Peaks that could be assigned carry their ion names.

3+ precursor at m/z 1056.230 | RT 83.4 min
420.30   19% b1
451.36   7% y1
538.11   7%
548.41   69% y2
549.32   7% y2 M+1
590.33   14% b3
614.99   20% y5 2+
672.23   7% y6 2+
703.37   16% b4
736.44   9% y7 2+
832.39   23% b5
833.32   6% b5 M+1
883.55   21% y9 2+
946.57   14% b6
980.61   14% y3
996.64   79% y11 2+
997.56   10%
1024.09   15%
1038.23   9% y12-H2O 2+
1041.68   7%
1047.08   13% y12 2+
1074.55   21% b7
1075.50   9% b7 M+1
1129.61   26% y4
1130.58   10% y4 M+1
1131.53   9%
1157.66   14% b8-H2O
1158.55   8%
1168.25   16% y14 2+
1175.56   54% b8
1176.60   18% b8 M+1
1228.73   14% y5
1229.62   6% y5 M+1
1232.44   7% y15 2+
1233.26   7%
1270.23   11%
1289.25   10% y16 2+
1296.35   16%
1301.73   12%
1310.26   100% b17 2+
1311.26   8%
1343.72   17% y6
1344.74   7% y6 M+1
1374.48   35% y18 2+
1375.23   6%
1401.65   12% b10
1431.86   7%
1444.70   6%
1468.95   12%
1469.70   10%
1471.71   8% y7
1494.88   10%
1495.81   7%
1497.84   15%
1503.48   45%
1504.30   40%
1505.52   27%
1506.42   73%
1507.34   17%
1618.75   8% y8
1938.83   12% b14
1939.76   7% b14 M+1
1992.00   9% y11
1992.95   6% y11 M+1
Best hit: (+304.21)-DGLLENQTPEFFQDVC(+45.99)K(+304.21)PK(+304.21)
ID confidence: 99%
Formula: C123[13C]21H227N27[15N]6O41S2; Theoretical neutral mass: 3165.6660 Da; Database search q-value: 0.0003; Protein match: Fatty acid synthase (FASN, P49327); Species: Homo sapiens; Precursor neutral mass: 3165.668 Da

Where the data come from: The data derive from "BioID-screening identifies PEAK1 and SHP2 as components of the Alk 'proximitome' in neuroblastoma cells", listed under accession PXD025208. Organism(s): Homo sapiens. Experimental condition: strain: neuroblastoma cell line expressing inducible ALK-BirA*; material: cells; extract: streptavidin pull-down of biotinylated proteins. The protease used was trypsin. Instrument = Orbitrap Fusion Lumos; fragmentation = CID. Fragment m/z values are accurate only to about 0.5.